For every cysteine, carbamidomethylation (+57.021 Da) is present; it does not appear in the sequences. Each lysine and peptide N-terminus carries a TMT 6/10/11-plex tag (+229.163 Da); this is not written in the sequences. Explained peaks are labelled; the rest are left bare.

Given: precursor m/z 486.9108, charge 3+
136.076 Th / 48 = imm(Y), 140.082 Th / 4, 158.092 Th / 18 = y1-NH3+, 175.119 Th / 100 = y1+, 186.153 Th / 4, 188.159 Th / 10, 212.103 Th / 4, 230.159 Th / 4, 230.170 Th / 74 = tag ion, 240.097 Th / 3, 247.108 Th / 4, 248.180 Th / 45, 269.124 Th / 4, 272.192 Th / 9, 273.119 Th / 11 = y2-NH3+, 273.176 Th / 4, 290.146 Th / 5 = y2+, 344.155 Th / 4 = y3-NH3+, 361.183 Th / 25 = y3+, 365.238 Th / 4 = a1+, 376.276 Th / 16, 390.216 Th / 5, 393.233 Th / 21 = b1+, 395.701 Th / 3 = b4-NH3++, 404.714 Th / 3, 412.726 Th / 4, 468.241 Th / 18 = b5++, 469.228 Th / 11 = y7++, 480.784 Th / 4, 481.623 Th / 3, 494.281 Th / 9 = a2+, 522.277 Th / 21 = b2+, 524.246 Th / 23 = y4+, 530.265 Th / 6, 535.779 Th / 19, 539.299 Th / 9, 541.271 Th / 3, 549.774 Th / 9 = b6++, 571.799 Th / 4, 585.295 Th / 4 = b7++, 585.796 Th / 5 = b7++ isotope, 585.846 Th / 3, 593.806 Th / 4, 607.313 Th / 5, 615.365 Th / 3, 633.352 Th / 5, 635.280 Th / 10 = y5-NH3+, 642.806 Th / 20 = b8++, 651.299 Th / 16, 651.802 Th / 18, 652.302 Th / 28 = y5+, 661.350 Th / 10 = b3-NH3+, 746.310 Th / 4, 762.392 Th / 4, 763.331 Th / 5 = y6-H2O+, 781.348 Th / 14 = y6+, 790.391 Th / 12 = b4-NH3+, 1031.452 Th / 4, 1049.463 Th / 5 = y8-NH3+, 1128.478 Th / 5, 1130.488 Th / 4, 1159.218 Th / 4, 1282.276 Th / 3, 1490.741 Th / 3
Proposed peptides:
1. YEREQYADR (very strong)
PTMs: only the fixed ones; Formula: C60[13C]4H96N17[15N]O21; Calculated mass: 1457.7102 Da; Matched intensity: 67%; Cleavages seen: 8 of 8; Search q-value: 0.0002; Protein match: RNA-binding protein 4 (RBM4, Q9BWF3); Position in protein: 350-358; Organism: Homo sapiens; Measured neutral mass: 1457.711 Da

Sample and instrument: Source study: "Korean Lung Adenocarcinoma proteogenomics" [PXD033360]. The sample material stems from Homo sapiens. The sample: material: lung tissue; clinical group: never-smoker lung adenocarcinoma without EGFR or ALK alteration; extract: tryptic peptides, high-pH reversed-phase fraction, global proteome; fraction: 9. Cleavage enzyme: trypsin. Which instrument and fragmentation? Q Exactive and HCD.